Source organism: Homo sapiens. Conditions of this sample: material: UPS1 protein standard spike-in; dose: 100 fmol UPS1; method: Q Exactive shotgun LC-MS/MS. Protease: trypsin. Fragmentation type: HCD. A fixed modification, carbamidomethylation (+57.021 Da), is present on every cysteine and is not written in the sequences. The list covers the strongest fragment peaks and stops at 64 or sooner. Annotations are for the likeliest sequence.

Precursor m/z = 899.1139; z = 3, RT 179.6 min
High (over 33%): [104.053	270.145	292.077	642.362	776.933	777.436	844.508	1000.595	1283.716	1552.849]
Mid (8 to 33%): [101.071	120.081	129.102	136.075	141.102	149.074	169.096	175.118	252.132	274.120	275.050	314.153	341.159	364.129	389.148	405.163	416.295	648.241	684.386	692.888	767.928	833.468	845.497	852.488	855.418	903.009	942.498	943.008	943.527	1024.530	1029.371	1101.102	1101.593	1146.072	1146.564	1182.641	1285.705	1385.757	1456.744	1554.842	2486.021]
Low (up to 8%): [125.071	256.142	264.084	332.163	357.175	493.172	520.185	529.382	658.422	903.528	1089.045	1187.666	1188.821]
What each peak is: 175.118 y1 +R, 416.295 y3 +IK, 529.382 y4 +I, 658.422 y5 +E, 844.508 y6 +W, 1000.595 y8 +GV, 1283.716 y10 +PW, 642.362 y10++, 692.888 y11++ +T, 1552.849 y13 +PA, 776.933 y13++, 833.468 y14++ +L, 942.498 y16++ +SM, 292.077 b2 +MC, 405.163 b3 +L, 520.185 b4 +D, 648.241 b5 +Q, 1029.371 b8 +YSM, 684.386 y11-NH3++, 767.928 y13-H2O++, 264.084 a2, 141.102 internal-PA-CO, 169.096 internal-PA, 252.132 internal-PAT-H2O, 270.145 internal-PAT, 274.120 internal-CL, 314.153 internal-SML-H2O, 332.163 internal-SML, 341.159 internal-PWG, 357.175 internal-LDQ, 389.148 internal-CLD, 101.071 immonium Q, 104.053 immonium M, 136.075 immonium Y, 777.436 y13++ isotope, 943.008 y16++ isotope
Candidate: MCLDQYSMLPATPWGVWEIIKR isolated at M+1 (confidence 0.90)
PTMs: only the fixed ones
Share of listed intensity explained: 72%
Backbone bonds with an ion: 15 of 21
Protein: Bifunctional methylenetetrahydrofolate dehydrogenase/cyclohydrolase, mitochondrial (MTHFD2, P13995)
Residues: 165-186
Order not shown by the fragments: M1-C2, S7-M8, P10-A11, P13-W14, G15-V16, I20-K21